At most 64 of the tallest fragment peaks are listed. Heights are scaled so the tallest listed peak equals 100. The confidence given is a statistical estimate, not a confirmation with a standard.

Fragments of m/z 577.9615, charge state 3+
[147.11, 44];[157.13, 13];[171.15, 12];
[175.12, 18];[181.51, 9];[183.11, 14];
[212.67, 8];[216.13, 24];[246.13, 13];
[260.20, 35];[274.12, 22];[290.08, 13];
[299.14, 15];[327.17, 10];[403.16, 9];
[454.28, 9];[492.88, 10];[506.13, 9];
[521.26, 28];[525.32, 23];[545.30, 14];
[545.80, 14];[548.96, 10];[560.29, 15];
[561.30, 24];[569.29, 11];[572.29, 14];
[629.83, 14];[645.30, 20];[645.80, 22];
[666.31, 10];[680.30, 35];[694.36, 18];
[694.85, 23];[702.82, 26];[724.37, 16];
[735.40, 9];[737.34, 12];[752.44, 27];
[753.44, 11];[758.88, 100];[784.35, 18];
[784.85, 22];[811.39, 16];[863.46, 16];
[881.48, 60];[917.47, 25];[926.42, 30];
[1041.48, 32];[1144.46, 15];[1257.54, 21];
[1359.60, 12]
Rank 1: SKEEIRDEEENIIK
Assignment confidence: 90%
Runners-up: none
Modifications: none
Chemical formula: C72H122N20O29
Theoretical neutral mass: 1730.8687 Da
Protein match: DnaJ homolog subfamily C member 25 (DNAJC25, Q9H1X3)
Protein positions: 210-223
Order not fixed by the main ion series: I5-N11
Fragment annotation:
* 147.11 = y1
* 216.13 = b2
* 260.20 = y2
* 327.17 = b3-H2O
* 548.96 = y13^3
* 569.29 = b5-H2O
* 572.29 = p-NH3^3
* 629.83 = y10^2
* 680.30 = b11^2
* 694.36 = y11^2
* 758.88 = y12^2
* 1359.60 = b11
Likely also present: LC[Carbamidomethyl]ENIAGHLK [z=2] - b2 274.12, b3 403.16, y4 454.28, y5 525.32, y7 752.44, y8 881.48

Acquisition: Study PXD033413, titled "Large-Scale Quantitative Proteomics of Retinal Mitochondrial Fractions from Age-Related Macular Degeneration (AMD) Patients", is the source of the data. The sample analysed here came from Homo sapiens. Sample details: material: retinal pigment epithelium, organelle-enriched fraction; clinical group: early AMD (Minnesota Grading System stage 2). The proteins underwent trypsin digestion. Tandem mass spectra were obtained on Orbitrap Fusion Lumos.